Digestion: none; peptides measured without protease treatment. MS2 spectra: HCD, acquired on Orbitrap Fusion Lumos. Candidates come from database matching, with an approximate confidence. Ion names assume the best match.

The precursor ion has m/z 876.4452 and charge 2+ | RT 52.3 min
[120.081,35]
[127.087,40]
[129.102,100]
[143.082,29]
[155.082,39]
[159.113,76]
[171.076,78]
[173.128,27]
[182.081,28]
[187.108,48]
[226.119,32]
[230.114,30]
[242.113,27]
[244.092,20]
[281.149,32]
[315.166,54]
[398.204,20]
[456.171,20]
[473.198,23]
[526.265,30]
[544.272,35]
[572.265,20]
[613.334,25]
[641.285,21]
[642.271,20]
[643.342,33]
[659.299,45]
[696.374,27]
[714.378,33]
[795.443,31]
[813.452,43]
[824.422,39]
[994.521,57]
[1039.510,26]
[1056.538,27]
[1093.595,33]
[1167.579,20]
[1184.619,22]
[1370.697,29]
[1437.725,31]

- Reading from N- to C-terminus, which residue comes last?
  Residue: tyrosine (Y).

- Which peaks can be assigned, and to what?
  182.081 y(1) | 281.149 y(2) | 824.422 y(7) | 994.521 y(9) | 1093.595 y(10) | 1437.725 y(13) | 187.108 b(2) | 315.166 b(3) | 659.299 b(6) | 1184.619 b(11) | 1370.697 b(13) | 398.204 b(4)-H2O | 641.285 b(6)-H2O | 642.271 b(6)-NH3 | 159.113 a(2) | 230.114 internal QT | 244.092 internal NE | 473.198 internal QTNE

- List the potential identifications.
  SVQTNEVGLKQADTVY - 0.99